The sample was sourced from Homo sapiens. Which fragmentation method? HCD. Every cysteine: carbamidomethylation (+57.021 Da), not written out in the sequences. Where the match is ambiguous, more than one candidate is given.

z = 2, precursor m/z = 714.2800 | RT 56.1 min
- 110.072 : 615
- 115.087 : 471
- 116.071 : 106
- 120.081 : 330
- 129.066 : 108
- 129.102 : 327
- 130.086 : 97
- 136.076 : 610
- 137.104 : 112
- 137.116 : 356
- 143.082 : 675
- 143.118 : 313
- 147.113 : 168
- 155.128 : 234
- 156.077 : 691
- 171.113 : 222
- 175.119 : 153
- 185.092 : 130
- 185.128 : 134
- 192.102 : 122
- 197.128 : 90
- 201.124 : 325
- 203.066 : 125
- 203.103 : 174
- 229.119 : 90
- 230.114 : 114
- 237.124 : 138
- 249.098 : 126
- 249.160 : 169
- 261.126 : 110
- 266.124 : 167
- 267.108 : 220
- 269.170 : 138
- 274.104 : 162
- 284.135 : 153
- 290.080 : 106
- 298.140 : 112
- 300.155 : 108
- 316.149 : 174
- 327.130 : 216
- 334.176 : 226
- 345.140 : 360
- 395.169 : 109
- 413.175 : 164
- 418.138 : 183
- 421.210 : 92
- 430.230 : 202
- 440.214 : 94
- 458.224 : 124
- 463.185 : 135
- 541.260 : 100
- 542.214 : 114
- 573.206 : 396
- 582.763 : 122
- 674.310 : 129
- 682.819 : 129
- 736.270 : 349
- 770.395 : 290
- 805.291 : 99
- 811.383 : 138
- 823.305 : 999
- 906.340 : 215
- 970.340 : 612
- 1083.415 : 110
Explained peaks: 156.08 y1 +H; 284.14 y2 +Q; 413.18 y3 +E; 573.21 y4 +C; 736.27 y5 +Y; 823.31 y6 +S; 970.34 y7 +M(ox); 1083.42 y8 +L; 542.21 y8 2+; 143.08 b2 +AA; 230.11 b3 +S; 345.14 b4 +D; 458.22 b5 +L; 266.12 y2-H2O; 267.11 y2-NH3; 395.17 y3-H2O; 805.29 y6-H2O; 906.34 y7-CH4SO; 327.13 b4-H2O; 440.21 b5-H2O; 541.26 b6-CH4SO; 115.09 a2; 430.23 a5; 201.12 int(DL-CO); 203.07 int(SD); 229.12 int(DL); 261.13 int(LM(ox)); 274.10 int(ASD); 290.08 int(CE); 298.14 int(SDL-H2O); 316.15 int(SDL); 418.14 int(CEQ); 463.19 int(SDLM(ox)); 110.07 H immonium; 136.08 Y immonium
Candidates, best first:
1. AASDLM(ox)SYCEQH, 99%
PTMs: oxidation on M6 | Theoretical neutral mass: 1426.5493 Da | Mass error: -2.7 ppm | Explained intensity: 66% | Cleavages seen: 10 of 11 | Protein match: Guanine nucleotide-binding protein G(I)/G(S)/G(O) subunit gamma-7 (GNG7, O60262) | Species: Homo sapiens | Measured neutral mass: 1426.545 Da